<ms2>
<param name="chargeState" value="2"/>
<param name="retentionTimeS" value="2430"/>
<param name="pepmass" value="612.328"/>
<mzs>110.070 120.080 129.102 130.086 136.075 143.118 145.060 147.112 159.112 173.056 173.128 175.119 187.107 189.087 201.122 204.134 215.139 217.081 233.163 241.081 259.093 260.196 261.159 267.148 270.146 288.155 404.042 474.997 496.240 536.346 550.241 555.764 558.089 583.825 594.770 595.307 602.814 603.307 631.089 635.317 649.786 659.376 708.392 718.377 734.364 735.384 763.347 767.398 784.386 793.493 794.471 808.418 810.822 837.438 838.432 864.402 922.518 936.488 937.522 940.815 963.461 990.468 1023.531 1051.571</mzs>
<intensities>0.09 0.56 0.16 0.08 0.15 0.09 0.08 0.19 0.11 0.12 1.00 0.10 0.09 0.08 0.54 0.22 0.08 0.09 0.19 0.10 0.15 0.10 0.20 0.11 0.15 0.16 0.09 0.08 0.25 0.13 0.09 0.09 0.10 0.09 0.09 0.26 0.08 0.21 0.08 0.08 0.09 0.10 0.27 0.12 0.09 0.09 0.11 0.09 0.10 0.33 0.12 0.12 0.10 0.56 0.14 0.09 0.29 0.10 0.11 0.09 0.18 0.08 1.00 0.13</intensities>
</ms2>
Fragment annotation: y1 +K at 147.112; y2 +G at 204.134; y4 +YE at 496.240; y5 +V at 595.307; y6 +I at 708.392; y7 +E at 837.438; y9 +SV at 1023.531; b2 +SL at 201.122; b3 +S at 288.155; y1-H2O at 129.102; y1-NH3 at 130.086; y2-NH3 at 187.107; b3-H2O at 270.146; a2 at 173.128; imm. Y at 136.075
Leading candidate: SLSVEIVYEGK - 0.99
Modifications: none
Formula: C55H90N12O19
Calculated mass: 1222.6445 Da
Intensity explained: 45%
Bonds covered: 8 of 10
Residues the ladder does not order: S1-L2, Y8-E9

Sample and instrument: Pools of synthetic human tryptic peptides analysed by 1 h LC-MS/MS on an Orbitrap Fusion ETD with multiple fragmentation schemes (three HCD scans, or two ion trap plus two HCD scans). The sample: run type: standard. Fragment ions were generated by HCD. No biological sample was used; the peptides were synthesised.